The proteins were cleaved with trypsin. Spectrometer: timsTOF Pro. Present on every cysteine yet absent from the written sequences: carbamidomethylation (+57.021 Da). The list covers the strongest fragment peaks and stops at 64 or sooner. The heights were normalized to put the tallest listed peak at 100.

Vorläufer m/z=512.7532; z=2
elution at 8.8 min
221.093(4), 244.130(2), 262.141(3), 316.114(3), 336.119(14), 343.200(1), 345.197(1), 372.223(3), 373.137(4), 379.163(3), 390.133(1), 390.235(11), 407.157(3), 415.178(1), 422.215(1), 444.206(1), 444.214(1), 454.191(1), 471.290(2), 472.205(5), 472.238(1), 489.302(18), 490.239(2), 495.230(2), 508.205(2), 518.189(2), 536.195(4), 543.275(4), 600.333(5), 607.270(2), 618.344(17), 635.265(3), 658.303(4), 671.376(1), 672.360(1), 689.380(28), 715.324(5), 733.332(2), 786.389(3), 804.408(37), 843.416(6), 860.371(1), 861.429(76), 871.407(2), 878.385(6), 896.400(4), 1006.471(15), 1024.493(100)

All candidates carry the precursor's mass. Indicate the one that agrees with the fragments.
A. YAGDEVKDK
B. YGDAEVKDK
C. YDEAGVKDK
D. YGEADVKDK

B, sequence YGDAEVKDK. Matched ions (b and y): 9 for A, 14 for B, 7 for C and 9 for D.

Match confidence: high
Assigned peaks: b2 (221.093); y2-18 (244.130); y2 (262.141); int. DAE (316.114); b3 (336.119); int. VKD (343.200); y6^2+ (345.197); y3-18 (372.223); int. GDAE (373.137); a4 (379.163); y3 (390.235); b4 (407.157); y8-18^2+ (422.215); y4-18 (471.290); int. EVKD (472.238); y4 (489.302); a5 (508.205); b5-18 (518.189); b5 (536.195); y5-18 (600.333); a6 (607.270); y5 (618.344); b6 (635.265); y6-18 (671.376); y6-17 (672.360); y6 (689.380); y7-18 (786.389); y7 (804.408); y8-18 (843.416); b8-18 (860.371); y8 (861.429); b8 (878.385); precursor (1024.493)